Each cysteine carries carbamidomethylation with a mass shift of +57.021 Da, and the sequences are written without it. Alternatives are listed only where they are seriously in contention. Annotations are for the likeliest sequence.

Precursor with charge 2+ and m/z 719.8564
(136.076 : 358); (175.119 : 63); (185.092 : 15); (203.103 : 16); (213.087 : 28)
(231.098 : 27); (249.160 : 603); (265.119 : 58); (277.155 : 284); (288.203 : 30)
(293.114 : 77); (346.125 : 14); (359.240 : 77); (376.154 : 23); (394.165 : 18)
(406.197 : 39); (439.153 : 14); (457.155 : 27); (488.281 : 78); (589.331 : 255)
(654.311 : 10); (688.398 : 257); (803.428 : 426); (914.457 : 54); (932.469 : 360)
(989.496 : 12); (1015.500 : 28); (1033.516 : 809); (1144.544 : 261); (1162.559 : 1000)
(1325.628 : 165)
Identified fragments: 1162.56 -> y10, 1033.52 -> y9, 249.16 -> a2, 803.43 -> y7, 932.47 -> y8, 136.08 -> immonium Y, 277.16 -> b2, 1144.54 -> y10-H2O, 688.40 -> y6, 589.33 -> y5, 1325.63 -> y11, 488.28 -> y4, 359.24 -> y3, 293.11 -> internal YE, 175.12 -> y1, 265.12 -> internal YE-CO, 914.46 -> y8-H2O, 406.20 -> b3, 288.20 -> y2, 213.09 -> internal ET-H2O, 1015.50 -> y9-H2O, 231.10 -> internal ET, 203.10 -> internal ET-CO, 346.13 -> internal TED, 654.31 -> y11-H2O++
Matches:
- LYETEDVTEALR, firm
Molecular formula: C62H99N15O24
Precursor mass error: -0.3 ppm
Share of listed intensity explained: 98%
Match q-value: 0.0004
Source protein: Cytochrome b-c1 complex subunit 7 (LOC113502006, A0A7E5WG99)
Protein's organism: Trichoplusia ni
Measured neutral mass: 1437.698 Da
Peptide ends: one end was not made by the enzyme
Order taken from the database: none

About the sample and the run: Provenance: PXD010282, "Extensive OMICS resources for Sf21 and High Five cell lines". Organisms in this study: Spodoptera frugiperda and Trichoplusia ni. Conditions of this sample: strain: High Five; material: cells; extract: tryptic peptides, high pH reversed-phase prefractionated; method: MaxQuant Andromeda peak list, HCD FTMS. The proteins had been digested by trypsin. Processing: isotope clusters collapsed and converted to charge 1; other peaks left as measured.